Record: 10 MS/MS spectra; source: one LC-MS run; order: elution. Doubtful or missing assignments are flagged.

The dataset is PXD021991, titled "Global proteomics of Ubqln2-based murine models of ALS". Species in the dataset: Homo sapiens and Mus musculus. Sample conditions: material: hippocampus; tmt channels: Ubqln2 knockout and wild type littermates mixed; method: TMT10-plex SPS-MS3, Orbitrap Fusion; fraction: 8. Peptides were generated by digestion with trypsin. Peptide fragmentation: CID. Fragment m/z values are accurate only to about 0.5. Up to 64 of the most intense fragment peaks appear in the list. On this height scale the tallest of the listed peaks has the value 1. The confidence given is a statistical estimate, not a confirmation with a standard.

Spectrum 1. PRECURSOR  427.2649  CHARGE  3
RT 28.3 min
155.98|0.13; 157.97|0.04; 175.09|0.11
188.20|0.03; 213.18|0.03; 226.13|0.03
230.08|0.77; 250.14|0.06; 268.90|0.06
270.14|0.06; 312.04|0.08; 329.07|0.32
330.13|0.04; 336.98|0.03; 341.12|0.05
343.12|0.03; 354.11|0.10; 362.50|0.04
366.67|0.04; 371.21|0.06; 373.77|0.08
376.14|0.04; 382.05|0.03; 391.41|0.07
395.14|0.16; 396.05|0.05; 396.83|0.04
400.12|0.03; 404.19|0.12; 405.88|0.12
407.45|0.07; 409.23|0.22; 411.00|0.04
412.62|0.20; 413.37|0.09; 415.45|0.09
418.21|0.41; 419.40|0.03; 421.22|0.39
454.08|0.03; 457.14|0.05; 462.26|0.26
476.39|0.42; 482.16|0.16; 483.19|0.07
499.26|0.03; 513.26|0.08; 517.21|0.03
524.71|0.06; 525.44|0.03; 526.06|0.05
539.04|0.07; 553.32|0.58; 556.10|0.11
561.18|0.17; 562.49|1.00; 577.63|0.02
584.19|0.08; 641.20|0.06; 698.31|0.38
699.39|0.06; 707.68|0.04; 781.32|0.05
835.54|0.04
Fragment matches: 175.09 y1 +R, 329.07 y3 +PG, 556.10 y5 +QV, 781.32 y7 +PQ, 343.12 b1 +(+229.16)-L, 499.26 b2 +R, 476.39 b6^2+, 524.71 b7^2+ +P, 553.32 b8^2+ +G, 312.04 y3-NH3, 482.16 b2-NH3, 354.11 b4-NH3^2+ or b4-H2O^2+, 421.22 p-H2O^3+, 483.19 b2-NH3 isotope
Leading candidate: (+229.16)-LRPQQVPGR
Confidence in the match: 60%
Alternatives: anything else, 40%

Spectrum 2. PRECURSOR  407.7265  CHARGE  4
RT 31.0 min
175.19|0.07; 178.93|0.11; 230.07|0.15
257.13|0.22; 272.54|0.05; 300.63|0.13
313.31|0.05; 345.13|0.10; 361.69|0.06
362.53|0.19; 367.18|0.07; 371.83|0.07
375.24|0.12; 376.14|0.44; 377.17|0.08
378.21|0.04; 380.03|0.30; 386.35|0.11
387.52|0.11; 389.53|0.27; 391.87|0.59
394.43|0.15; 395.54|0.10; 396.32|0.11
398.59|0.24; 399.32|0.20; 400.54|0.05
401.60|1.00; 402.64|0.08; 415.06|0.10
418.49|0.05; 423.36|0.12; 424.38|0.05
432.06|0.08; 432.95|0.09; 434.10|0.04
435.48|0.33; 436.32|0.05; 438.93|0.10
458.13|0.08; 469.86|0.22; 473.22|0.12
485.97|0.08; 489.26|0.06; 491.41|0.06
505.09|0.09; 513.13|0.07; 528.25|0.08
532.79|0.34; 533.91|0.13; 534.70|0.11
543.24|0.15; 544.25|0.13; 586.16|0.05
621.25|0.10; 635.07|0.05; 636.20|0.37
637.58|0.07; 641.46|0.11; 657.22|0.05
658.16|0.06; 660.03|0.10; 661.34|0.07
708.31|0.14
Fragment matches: none
Leading candidate: no reliable match

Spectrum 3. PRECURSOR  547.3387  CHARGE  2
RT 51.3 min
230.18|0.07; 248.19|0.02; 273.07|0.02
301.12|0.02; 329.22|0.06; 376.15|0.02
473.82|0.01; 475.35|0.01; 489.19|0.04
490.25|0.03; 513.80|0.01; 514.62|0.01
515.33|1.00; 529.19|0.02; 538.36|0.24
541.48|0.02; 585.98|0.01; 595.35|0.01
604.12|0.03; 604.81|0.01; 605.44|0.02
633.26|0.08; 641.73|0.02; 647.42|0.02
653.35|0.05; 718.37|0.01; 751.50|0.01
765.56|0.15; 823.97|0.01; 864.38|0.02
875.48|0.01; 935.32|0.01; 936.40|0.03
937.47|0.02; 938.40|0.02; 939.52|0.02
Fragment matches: none
Leading candidate: not identified

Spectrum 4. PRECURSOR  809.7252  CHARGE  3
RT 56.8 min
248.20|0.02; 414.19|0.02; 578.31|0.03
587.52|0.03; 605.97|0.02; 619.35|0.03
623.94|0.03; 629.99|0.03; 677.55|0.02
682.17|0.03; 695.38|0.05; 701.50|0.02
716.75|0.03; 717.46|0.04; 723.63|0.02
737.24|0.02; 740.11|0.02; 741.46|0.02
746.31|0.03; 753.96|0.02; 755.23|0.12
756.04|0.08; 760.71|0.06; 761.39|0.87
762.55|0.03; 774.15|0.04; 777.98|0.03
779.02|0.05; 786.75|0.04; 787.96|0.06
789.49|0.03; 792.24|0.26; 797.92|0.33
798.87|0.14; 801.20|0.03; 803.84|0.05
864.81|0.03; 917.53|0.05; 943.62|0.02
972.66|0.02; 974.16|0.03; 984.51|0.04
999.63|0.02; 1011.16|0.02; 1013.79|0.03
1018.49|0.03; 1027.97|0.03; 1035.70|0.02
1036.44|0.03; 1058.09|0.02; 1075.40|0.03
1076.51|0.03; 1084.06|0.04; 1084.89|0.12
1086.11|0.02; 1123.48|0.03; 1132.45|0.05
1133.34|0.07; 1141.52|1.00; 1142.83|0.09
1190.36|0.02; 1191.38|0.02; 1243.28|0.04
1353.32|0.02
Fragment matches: none
Leading candidate: not identified

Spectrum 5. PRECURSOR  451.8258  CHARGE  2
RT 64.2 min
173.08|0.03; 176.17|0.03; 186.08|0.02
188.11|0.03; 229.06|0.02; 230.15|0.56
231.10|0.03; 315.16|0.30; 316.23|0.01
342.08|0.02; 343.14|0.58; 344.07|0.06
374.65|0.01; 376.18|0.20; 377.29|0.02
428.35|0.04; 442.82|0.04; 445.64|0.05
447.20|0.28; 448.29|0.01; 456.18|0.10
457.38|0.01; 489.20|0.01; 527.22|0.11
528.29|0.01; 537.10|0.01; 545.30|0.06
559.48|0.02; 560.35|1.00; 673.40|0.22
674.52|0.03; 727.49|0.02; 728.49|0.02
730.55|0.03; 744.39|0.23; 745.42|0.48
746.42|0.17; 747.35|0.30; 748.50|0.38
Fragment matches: none
Leading candidate: unidentified

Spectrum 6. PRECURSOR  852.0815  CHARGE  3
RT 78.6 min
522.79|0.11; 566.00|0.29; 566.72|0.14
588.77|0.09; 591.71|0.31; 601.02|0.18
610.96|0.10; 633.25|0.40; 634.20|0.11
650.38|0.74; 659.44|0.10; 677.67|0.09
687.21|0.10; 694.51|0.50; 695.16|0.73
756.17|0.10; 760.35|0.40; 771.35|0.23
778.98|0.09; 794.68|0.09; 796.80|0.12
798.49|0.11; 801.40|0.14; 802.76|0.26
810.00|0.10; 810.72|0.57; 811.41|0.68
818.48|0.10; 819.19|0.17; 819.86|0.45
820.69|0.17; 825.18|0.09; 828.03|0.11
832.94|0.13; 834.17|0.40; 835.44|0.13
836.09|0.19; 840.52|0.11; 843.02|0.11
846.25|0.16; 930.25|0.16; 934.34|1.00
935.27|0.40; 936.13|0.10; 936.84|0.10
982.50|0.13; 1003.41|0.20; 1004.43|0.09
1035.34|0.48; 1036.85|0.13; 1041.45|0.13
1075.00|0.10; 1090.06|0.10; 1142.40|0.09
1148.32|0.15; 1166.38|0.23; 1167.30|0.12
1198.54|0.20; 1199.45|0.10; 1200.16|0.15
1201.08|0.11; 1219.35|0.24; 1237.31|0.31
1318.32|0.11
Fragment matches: 934.34 y8, 1035.34 y9 +T, 1166.38 y10 +M, 1237.31 y11 +A, 756.17 y14^2+ +SSV, 633.25 b4, 930.25 b7 +PAE, 659.44 b11^2+, 695.16 b12^2+ +A, 760.35 b13^2+ +M, 810.72 b14^2+ +T, 1142.40 b20^2+, 650.38 b11-H2O^2+, 982.50 b17-H2O^2+, 846.25 p-H2O^3+, 634.20 b4 isotope, 935.27 y8 isotope, 1167.30 y10 isotope
Leading candidate: (+229.16)-SSTQPAENSSVAMTPTYVDSPR
Confidence in the match: 90%

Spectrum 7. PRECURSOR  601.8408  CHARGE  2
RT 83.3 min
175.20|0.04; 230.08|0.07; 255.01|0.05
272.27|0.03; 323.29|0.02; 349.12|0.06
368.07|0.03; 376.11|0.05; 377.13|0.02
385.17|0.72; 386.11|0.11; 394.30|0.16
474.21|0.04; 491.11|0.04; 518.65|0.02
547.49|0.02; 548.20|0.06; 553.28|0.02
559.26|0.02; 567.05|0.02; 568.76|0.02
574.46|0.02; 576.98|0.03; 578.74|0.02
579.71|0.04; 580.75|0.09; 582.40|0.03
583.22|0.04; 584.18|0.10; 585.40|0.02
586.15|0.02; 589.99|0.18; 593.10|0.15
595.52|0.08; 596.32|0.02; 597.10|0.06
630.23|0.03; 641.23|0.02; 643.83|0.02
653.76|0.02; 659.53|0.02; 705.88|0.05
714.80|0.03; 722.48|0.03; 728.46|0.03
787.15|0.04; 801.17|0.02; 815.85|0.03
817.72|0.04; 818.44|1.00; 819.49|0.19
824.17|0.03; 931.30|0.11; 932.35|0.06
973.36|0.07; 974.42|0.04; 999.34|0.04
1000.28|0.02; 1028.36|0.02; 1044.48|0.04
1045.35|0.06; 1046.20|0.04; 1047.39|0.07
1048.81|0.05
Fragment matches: 175.20 y1 +R, 272.27 y2 +P, 385.17 y3 +L, 474.21 b2 +(+229.16)-PF, 818.44 b5 +QTD, 931.30 b6 +L, 583.22 y5-H2O, 574.46 a3, 584.18 b3-H2O or y5-NH3, 593.10 p-H2O^2+, 386.11 y3 isotope, 819.49 b5 isotope, 932.35 b6 isotope
Leading candidate: (+229.16)-PFQTDLPR
Confidence in the match: 25%
Alternatives: anything else, 75%

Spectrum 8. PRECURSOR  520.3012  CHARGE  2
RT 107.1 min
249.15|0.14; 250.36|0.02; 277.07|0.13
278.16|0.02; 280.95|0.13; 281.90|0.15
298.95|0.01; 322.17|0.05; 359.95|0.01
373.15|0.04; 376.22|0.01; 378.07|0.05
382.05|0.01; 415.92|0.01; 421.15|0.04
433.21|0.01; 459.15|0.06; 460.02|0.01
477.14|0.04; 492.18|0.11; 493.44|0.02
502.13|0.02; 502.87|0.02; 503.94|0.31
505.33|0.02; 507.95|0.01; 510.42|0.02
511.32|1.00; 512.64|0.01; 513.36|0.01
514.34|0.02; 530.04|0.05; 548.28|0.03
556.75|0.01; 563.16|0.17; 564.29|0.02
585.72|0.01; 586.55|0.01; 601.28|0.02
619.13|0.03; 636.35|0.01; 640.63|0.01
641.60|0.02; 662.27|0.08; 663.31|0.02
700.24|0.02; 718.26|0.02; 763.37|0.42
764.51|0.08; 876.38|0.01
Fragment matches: none
Leading candidate: unassigned

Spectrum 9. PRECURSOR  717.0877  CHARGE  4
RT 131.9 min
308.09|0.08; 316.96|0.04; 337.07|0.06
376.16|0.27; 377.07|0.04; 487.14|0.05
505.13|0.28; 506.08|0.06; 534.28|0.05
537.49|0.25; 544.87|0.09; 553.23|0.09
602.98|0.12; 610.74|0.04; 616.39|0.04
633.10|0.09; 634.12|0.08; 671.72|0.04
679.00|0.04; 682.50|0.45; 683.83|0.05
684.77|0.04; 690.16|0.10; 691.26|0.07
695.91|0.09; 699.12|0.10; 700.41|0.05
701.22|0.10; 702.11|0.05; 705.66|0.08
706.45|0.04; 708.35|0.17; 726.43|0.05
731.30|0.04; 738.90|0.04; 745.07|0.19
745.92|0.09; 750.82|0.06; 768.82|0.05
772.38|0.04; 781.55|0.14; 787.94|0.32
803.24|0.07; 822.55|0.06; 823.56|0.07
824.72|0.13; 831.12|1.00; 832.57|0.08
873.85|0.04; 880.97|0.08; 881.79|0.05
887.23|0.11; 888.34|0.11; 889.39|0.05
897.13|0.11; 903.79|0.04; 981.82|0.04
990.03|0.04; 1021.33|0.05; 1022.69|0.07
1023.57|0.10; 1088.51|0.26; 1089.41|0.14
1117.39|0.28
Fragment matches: 376.16 y1 +K(+229.16), 505.13 y2 +E, 633.10 y3 +Q, 690.16 y4 +G, 553.23 y7^2+ +HM(+15.99)M, 831.12 y12^2+, 897.13 y13^2+ +M, 990.03 y14^2+ +W, 887.23 b7, 695.91 b11^2+, 824.72 b13^2+ +QE, 880.97 b14^2+ +L, 1088.51 b17^2+ +HM(+15.99)M, 377.07 y1 isotope, 506.08 y2 isotope
Leading candidate: (+229.16)-DAAEAEAWMGEQELHM(+15.99)MGQEK(+229.16)
Confidence in the match: 55%
Alternatives: (+229.16)-DAAEAEAWMGEQELHMM(+15.99)GQEK(+229.16), 35%

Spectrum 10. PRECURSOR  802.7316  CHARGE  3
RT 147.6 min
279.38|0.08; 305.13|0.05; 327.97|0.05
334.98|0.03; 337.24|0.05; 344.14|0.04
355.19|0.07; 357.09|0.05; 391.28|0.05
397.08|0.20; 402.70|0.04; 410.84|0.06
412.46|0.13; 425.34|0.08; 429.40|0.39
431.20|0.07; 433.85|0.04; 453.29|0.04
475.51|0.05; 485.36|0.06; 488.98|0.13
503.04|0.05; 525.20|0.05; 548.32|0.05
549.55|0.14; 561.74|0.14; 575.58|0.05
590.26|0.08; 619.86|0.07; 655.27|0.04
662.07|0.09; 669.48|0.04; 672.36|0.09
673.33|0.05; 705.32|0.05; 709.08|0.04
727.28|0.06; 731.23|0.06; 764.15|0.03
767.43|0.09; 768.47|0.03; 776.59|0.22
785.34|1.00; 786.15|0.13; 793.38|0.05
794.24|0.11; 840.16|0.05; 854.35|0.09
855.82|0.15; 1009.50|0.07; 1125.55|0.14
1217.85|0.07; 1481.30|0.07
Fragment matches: none
Leading candidate: no reliable match